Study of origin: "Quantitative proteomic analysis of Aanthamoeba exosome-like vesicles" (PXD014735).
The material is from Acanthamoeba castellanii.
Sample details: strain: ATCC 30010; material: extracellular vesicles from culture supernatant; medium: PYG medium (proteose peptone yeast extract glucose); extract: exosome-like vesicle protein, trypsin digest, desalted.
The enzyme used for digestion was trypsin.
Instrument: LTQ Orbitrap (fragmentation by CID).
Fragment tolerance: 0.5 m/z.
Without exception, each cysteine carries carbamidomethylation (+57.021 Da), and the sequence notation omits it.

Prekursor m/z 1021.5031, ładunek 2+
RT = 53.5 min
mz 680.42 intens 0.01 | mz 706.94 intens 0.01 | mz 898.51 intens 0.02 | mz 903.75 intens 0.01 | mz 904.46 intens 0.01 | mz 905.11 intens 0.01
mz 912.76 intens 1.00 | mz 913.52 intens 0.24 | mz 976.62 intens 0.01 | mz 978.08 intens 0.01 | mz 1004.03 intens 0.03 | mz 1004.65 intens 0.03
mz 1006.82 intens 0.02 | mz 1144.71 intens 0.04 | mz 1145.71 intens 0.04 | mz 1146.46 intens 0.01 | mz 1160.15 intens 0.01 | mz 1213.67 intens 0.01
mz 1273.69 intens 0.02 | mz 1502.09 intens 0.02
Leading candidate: FAPPQEVEPWEGVLNSSR (weak)
Neutral mass: 2040.992 Da
What each peak is:
mz,ion
912.76,y16^2
1144.71,y10